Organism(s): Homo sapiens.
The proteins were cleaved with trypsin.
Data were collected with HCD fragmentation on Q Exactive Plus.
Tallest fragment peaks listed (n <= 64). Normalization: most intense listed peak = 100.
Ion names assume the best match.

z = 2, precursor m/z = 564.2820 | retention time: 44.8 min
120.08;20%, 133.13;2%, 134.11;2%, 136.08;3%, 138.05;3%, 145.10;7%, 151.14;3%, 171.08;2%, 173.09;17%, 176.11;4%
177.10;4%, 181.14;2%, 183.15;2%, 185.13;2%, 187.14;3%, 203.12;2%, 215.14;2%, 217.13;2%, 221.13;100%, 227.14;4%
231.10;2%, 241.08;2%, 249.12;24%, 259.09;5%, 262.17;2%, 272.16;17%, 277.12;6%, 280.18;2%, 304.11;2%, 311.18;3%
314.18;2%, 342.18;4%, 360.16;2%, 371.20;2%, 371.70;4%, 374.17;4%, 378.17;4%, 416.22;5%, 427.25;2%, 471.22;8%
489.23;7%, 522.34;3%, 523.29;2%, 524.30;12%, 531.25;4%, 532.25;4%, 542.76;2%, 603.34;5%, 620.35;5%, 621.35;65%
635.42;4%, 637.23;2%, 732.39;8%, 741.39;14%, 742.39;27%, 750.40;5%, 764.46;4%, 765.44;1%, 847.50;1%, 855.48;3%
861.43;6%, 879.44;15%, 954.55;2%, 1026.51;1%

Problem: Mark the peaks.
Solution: 151.14 y1; 280.18 y2; 427.25 y3; 524.30 y4; 621.35 y5; 311.18 y5^2; 750.40 y6; 879.44 y7; 1026.51 y8; 249.12 b2; 378.17 b3; 133.13 y1-H2O; 134.11 y1-NH3; 262.17 y2-H2O; 603.34 y5-H2O; 732.39 y6-H2O; 861.43 y7-H2O; 360.16 b3-H2O; 221.13 a2; 231.10 int(EE-CO); 241.08 int(EE-H2O); 259.09 int(EE); 277.12 int(FE); 342.18 int(PPF); 374.17 int(PFE); 471.22 int(EPPF); 120.08 imm(F)

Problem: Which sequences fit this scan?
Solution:
1. TFEEPPFEK[+4.0251] (99%)

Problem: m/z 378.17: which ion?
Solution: m/z: 378.17 | Ion: b3 | Description: the first 3 residues (TFE), charge 1+

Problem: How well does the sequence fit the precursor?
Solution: The calculated m/z equals 564.2815; accordingly, the error equals +0.9 ppm.

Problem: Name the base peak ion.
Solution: The annotation at m/z 221.13 is a2, which stands for the first 2 residues (TF), charge 1+, minus CO.